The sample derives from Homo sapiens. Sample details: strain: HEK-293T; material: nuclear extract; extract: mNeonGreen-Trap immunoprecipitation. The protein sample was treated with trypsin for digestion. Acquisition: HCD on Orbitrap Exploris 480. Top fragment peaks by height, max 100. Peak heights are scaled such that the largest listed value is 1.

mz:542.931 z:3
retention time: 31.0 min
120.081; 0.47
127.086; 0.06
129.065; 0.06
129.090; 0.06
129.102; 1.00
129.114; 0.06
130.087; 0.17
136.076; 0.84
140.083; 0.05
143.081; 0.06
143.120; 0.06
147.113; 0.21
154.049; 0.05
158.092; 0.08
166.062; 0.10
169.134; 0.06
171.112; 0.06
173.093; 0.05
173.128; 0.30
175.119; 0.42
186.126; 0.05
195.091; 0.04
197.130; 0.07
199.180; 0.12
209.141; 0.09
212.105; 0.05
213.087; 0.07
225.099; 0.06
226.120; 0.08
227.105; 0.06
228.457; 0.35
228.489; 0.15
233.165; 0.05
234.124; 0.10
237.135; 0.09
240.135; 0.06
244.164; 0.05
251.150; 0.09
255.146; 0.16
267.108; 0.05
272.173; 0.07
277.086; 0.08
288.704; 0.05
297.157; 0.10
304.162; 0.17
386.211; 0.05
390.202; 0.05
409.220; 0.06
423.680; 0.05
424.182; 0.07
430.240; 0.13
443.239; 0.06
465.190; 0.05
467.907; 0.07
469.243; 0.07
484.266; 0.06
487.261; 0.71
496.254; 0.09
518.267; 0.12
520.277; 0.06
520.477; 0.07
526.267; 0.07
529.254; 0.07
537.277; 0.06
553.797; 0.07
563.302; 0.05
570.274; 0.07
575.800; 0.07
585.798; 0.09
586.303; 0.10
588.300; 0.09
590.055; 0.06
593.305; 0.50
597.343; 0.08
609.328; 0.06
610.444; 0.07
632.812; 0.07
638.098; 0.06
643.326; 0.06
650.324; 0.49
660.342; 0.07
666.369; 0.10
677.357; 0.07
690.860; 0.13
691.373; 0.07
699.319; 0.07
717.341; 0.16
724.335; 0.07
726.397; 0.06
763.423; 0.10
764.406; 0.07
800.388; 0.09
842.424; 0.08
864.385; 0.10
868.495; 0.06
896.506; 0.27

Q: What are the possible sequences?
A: KQTETEM(ox)LYGSAPR, probability 99%

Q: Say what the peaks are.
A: y1+ 175.119, y2+ 272.173, y4+ 430.240, y5+ 487.261, y6+ 650.324, y7+ 763.423, b5+ 588.300, b6+ 717.341, b7+ 864.385, y1-NH3+ 158.092, y2-NH3+ 255.146, b2-NH3+ 240.135, b2-H2O++ 120.081, b4-H2O+ 469.243, b6-H2O+ 699.319, b7-H2O++ 423.680, b7-NH3++ 424.182, Imm-R 129.114, Imm-Y 136.076

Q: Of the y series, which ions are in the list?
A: y1, y2, y4, y5, y6 and y7.

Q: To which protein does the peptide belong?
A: Protein regulator of cytokinesis 1 (PRC1, O43663), residues 456 to 469.

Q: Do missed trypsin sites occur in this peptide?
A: missed=1; after K1.

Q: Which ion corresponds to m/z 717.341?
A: The ion at m/z 717.341 is b6+, corresponding to the first 6 residues (KQTETE), charge 1+.